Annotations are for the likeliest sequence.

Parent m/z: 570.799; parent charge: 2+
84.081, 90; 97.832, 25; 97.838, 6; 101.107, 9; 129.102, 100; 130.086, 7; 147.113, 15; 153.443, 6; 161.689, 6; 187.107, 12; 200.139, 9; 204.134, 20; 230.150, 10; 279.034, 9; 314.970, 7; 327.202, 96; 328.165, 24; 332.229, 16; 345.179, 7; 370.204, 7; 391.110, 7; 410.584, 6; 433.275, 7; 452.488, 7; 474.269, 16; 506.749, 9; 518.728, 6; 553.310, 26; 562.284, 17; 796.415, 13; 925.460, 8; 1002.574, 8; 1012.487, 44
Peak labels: 84.08 (Imm-K-NH3), 101.11 (a1), 129.10 (y1-H2O), 130.09 (y1-NH3), 147.11 (y1), 332.23 (y2), 345.18 (b3), 433.28 (y3), 506.75 (y8^2+), 562.28 (parent-NH3^2+), 796.42 (y6), 925.46 (y7), 1012.49 (y8)
Call: KSETDFTK[+57.0215]K, 0.60; alternatively KSETDFTKK[+57.0215], 0.10
The fragments leave the site open.
Measured neutral mass: 1139.583 Da

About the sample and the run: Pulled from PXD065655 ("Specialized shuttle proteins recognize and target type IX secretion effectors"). The sample derives from Flavobacterium johnsoniae. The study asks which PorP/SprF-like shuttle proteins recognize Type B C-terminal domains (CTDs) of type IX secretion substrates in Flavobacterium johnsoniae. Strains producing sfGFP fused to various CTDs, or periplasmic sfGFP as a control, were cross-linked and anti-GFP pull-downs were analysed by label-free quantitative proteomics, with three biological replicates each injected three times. The sample: strain: CJ1827 (streptomycin-resistant derivative of ATCC 17061); material: cell lysate; medium: Casitone Yeast Extract (CYE); extract: anti-GFP co-immunoprecipitation after DSSO cross-linking. The protein sample was treated with trypsin for digestion. Run on Q Exactive Plus. The peak lists were processed by MaxQuant, which moves fragments of known charge to their 1+ m/z.